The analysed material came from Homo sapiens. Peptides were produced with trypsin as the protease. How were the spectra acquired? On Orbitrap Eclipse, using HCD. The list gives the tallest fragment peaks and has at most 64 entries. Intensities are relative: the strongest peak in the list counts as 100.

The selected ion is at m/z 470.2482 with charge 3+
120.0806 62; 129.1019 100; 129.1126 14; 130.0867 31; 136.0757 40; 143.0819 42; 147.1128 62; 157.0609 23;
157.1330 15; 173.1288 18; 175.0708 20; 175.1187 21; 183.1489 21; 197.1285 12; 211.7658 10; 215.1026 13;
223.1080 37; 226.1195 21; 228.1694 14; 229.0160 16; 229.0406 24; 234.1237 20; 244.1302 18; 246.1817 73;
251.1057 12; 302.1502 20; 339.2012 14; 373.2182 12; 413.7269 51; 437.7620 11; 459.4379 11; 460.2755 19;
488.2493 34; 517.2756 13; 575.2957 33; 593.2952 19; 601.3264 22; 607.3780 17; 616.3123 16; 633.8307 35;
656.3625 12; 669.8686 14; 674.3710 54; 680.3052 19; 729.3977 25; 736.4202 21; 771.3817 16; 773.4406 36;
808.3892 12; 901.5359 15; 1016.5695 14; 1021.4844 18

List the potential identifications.
AASYDKVVDVDVK, very high, 99%

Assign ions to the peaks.
  129.1019 y1-H2O
  130.0867 y1-NH3
  136.0757 imm. Y
  143.0819 b2
  147.1128 y1
  228.1694 y2-H2O
  246.1817 y2
  460.2755 y4
  575.2957 y5
  633.8307 y11 2+
  656.3625 y6-H2O
  674.3710 y6
  773.4406 y7
  901.5359 y8
  1016.5695 y9

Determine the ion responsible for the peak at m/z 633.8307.
That's y11 2+ at m/z 633.8307, in other words the last 11 residues (SYDKVVDVDVK), charge 2+.

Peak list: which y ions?
y1, y2, y4, y5, y6, y7, y8, y9 and y11.

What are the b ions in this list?
b2.

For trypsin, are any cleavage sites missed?
1, located after K6.